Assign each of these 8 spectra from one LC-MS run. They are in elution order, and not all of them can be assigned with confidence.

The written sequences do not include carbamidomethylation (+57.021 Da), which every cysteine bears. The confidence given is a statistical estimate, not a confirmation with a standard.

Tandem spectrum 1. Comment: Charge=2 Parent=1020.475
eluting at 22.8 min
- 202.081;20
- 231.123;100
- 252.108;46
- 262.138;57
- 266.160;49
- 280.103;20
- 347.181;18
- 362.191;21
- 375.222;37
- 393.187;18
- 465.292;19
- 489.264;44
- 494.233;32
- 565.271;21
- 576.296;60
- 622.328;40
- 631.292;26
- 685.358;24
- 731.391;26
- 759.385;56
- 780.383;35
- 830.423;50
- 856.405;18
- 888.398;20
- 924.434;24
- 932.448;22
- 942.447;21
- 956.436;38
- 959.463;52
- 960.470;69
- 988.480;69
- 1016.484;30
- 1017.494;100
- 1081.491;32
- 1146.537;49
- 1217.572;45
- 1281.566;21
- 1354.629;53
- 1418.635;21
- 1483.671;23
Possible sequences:
#1 KHNLEHAEGPM[Oxidation]GFSNLDK, probability 99%
Explained intensity: 79% | Cleavages seen: 12 of 17 | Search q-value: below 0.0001 | From protein: GTP cyclohydrolase (Fjoh_2421, A5FH77) | Location: 114-131 | Observed mass: 2038.935 Da
Peak assignments: y2 = 262.138; y3 = 375.222; y4 = 489.264; y5 = 576.296; y7 = 780.383; y10 = 1081.491; y12 = 1281.566; y13 = 1418.635; y17++ = 956.436; b2 = 266.160; b5 = 622.328; b6 = 759.385; b7 = 830.423; b8 = 959.463; b9 = 1016.484; y9-CH4SO = 960.470; y10-CH4SO = 1017.494; y11-CH4SO = 1146.537; y12-CH4SO = 1217.572; y13-CH4SO = 1354.629; y14-CH4SO = 1483.671; y17-CH4SO++ = 924.434; b3-H2O = 362.191; a6 = 731.391; parent-CH4SO++ = 988.480; int(SN) = 202.081; int(HN) = 252.108; int(HNLE) = 494.233

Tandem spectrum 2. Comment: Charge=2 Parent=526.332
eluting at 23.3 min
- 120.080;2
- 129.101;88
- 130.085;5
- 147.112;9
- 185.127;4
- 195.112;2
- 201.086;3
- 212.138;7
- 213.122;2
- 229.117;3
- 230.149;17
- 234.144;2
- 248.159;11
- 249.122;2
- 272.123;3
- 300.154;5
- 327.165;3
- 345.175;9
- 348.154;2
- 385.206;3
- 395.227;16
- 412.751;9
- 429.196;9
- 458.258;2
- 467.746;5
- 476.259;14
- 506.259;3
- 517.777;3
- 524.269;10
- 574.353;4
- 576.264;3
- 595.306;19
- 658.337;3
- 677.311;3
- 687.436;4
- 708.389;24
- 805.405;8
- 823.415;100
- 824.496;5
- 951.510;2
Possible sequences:
#1 KVHILNLSK, probability 90%
Explained intensity: 29% | Cleavages seen: 5 of 8 | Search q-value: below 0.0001 | From protein: NAD-dependent epimerase/dehydratase (Fjoh_0337, A5FN52) | Location: 229-237 | Observed mass: 1050.649 Da
Peak assignments: y1 = 147.112; y2 = 234.144; y5 = 574.353; y6 = 687.436; y7 = 824.496; y7++ = 412.751; y1-H2O = 129.101; y1-NH3 = 130.085
Likely also present: TKDLAEFTK (2+), giving b2 = 230.149; y2 = 248.159; b3 = 345.175; y3 = 395.227; b4 = 458.258; y4 = 524.269; y5 = 595.306; b6 = 658.337; y6 = 708.389; b7 = 805.405; y7 = 823.415; y8 = 951.510

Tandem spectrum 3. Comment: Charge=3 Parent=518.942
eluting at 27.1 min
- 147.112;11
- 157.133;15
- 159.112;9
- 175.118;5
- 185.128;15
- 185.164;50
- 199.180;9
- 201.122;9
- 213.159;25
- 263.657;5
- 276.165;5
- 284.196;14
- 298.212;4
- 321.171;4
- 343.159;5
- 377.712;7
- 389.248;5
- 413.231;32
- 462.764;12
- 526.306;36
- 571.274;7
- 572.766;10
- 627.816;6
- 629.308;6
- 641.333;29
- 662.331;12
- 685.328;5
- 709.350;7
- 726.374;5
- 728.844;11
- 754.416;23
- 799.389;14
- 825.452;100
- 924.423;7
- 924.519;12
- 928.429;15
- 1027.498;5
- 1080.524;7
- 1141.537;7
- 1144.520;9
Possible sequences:
#1 IALIGGTGYTGEM[Oxidation]KK, probability 90%
Explained intensity: 15% | Cleavages seen: 5 of 14 | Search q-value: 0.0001 | From protein: Phosphoenolpyruvate carboxykinase (ATP) (pckA, A5FK68) | Location: 187-201 | Observed mass: 1553.804 Da
Peak assignments: y1 = 147.112; y6 = 709.350; y11 = 1144.520; y11++ = 572.766; y12++ = 629.308; b2 = 185.128; b3 = 298.212; y11-CH4SO = 1080.524; a2 = 157.133
Likely also present: LVALDHITR (2+), giving y1 = 175.118; b2 = 213.159; y2 = 276.165; b3 = 284.196; y3 = 389.248; y4 = 526.306; y5 = 641.333; y6 = 754.416; y7 = 825.452; y8 = 924.519

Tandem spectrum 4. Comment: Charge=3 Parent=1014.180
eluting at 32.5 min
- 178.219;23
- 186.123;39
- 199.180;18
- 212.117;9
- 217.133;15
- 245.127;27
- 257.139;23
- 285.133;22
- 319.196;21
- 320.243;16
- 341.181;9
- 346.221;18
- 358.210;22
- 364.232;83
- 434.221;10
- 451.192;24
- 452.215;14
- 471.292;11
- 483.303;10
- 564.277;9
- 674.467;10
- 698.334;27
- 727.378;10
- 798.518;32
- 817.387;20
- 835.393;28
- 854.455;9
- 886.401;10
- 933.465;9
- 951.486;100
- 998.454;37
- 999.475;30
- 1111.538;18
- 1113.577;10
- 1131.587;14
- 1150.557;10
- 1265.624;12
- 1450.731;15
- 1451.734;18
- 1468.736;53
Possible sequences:
#1 LIHFSETNGLSTSGKPFIIYHTYDTAK, probability 90%
Explained intensity: 64% | Cleavages seen: 11 of 26 | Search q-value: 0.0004 | From protein: Uncharacterized protein (Fjoh_4774, A5FAJ4) | Location: 217-243 | Observed mass: 3039.518 Da
Peak assignments: y3 = 319.196; y4 = 434.221; y6 = 698.334; y7 = 835.393; y8 = 998.454; y9 = 1111.538; y12 = 1468.736; y23++ = 1265.624; b3 = 364.232; b6 = 727.378; b9 = 999.475; y7-H2O = 817.387; y12-H2O = 1450.731; y12-NH3 = 1451.734; b3-H2O = 346.221; a2 = 199.180; int(GK) = 186.123; int(PF-CO) = 217.133; int(PF) = 245.127; int(HF-CO) = 257.139; int(HF) = 285.133; int(PFI) = 358.210; int(PFII) = 471.292

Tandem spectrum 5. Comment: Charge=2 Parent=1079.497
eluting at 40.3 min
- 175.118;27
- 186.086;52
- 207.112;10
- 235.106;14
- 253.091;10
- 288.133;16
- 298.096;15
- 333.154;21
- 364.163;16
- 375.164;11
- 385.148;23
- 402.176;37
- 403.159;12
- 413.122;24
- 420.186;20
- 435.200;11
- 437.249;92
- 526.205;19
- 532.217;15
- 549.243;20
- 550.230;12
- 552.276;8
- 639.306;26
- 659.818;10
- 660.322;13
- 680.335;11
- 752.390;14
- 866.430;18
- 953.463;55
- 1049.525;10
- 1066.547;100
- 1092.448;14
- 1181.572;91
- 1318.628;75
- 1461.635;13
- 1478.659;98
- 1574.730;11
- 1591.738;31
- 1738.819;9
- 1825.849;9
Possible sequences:
#1 ANFSFICHDLSNLSDYVR, probability 99%
Explained intensity: 92% | Cleavages seen: 15 of 17 | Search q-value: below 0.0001 | From protein: Translation factor SUA5 (Fjoh_2922, A5FFS3) | Location: 64-81 | Observed mass: 2156.979 Da
Peak assignments: y1 = 175.118; y3 = 437.249; y4 = 552.276; y5 = 639.306; y6 = 752.390; y7 = 866.430; y8 = 953.463; y9 = 1066.547; y10 = 1181.572; y11 = 1318.628; y11++ = 659.818; y12 = 1478.659; y13 = 1591.738; y14 = 1738.819; y15 = 1825.849; b2 = 186.086; b3 = 333.154; b4 = 420.186; b6 = 680.335; b9 = 1092.448; y9-NH3 = 1049.525; y12-NH3 = 1461.635; y13-NH3 = 1574.730; b4-H2O = 402.176; b4-NH3 = 403.159; b5-H2O = 549.243; b5-NH3 = 550.230; int(FS-CO) = 207.112; int(FS) = 235.106; int(HD) = 253.091; int(CH) = 298.096; int(CHD) = 413.122; int(ICHD) = 526.205; y11++ isotope = 660.322

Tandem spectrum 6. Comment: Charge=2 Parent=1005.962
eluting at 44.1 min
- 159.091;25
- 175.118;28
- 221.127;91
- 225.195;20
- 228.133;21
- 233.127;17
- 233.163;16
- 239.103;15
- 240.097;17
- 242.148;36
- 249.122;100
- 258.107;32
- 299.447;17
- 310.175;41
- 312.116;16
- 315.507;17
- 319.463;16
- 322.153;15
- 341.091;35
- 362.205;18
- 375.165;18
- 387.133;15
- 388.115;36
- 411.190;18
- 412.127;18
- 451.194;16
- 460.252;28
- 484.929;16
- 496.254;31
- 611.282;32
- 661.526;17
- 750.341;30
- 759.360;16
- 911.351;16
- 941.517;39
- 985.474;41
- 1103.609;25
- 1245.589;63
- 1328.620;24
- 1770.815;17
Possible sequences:
#1 TFIQEM[Oxidation]PYGGLFDWYK, probability 90%
Explained intensity: 46% | Cleavages seen: 7 of 15 | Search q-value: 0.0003 | From protein: DNA polymerase III gamma/tau subunits-like protein (Fjoh_0985, A5FL99) | Location: 105-120 | Observed mass: 2009.909 Da
Peak assignments: y2 = 310.175; y3 = 496.254; y4 = 611.282; y8 = 985.474; y10 = 1245.589; b2 = 249.122; b3 = 362.205; y11-CH4SO = 1328.620; a2 = 221.127; int(GGL) = 228.133; int(PYGG) = 375.165; immonium W = 159.091

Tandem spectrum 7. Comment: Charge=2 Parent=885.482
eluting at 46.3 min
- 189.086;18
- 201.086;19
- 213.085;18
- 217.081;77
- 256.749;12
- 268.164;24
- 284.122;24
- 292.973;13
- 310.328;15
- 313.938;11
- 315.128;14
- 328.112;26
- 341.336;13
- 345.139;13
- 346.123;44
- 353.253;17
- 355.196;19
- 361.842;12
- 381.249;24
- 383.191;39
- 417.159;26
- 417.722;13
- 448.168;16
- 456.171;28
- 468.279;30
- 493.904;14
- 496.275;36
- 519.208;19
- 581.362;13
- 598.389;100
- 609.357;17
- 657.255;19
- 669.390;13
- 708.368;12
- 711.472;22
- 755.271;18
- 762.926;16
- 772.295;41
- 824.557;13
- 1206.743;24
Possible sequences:
#1 SEEAFPDAVLIPLGIAK, probability 90%
Explained intensity: 56% | Cleavages seen: 7 of 16 | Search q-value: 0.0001 | From protein: Uncharacterized protein (Fjoh_0040, A5FNY5) | Location: 2-18 | Observed mass: 1768.949 Da
Peak assignments: y6 = 598.389; y7 = 711.472; y8 = 824.557; y12 = 1206.743; b2 = 217.081; b3 = 346.123; b4 = 417.159; y6-NH3 = 581.362; b3-H2O = 328.112; a2 = 189.086; int(PLG) = 268.164; int(PDA) = 284.122; int(IPLG) = 381.249; int(PDAV) = 383.191; int(PDAVL) = 496.275; int(PDAVLI) = 609.357

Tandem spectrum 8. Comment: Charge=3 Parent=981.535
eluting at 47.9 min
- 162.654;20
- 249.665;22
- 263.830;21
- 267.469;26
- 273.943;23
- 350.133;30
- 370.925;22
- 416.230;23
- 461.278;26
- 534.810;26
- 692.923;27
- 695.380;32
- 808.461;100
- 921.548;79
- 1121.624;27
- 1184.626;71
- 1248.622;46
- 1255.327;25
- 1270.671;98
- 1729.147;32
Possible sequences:
#1 RIAPDAAILFSDILVVPQAM[Oxidation]GIEVLM[Oxidation]K, probability 60%
Observed mass: 2941.583 Da
Peak assignments: y11 = 1248.622; b7 = 695.380; b8 = 808.461; b9 = 921.548; b9++ = 461.278; b10++ = 534.810; b12 = 1270.671; y11-CH4SO = 1184.626; int(FSD) = 350.133

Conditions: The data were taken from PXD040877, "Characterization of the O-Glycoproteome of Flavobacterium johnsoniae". Organism(s): Flavobacterium johnsoniae UW101. Conditions of this sample: strain: UW101; material: soluble fraction; extract: SDS-PAGE gel bands, trypsin digest. The digesting enzyme was trypsin. Mass spectrometer: Orbitrap Fusion Lumos.